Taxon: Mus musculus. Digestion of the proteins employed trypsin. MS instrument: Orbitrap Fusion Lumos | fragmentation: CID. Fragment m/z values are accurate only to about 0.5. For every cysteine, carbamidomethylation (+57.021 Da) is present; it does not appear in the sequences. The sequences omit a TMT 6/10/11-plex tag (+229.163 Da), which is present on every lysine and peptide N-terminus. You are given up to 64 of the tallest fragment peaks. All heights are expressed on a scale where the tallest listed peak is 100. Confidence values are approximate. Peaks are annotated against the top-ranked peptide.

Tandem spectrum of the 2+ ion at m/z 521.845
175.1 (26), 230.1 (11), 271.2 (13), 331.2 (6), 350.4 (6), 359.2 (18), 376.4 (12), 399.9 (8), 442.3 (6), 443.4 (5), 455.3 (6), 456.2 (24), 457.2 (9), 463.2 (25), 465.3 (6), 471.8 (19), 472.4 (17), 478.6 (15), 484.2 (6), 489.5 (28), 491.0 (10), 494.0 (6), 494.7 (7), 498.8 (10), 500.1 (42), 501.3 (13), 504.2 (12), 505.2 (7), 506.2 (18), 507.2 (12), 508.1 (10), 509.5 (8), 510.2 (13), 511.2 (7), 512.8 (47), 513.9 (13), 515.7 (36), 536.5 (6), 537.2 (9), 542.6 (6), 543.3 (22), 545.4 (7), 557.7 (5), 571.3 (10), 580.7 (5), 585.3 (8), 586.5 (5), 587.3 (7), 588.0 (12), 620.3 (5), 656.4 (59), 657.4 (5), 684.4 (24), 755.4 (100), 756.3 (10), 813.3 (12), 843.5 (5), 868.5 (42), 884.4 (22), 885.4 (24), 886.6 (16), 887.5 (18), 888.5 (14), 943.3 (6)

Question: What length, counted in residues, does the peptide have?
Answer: The peptide has 7 residues.

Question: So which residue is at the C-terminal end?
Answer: Arginine, written R.

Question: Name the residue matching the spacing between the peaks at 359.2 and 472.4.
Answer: The residue matching the gap of 113.2 is leucine or isoleucine (L/I), residue mass 113.1.

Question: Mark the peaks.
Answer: {"y1": 175.1, "y2-NH3": 271.2, "a1": 331.2, "b1": 359.2, "b2": 472.4, "p-H2O++": 512.8, "b3": 543.3, "y5": 571.3, "b4": 656.4, "b4 isotope": 657.4, "y6": 684.4, "b5": 755.4, "b5 isotope": 756.3, "b6": 868.5}

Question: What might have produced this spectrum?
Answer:
- ELALVIR (prob. 99%)

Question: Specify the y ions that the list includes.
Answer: y1, y5 and y6.

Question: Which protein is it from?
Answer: Tyrosine-protein phosphatase non-receptor type 3 (Ptpn3, A2ALK8), residues 589 to 595.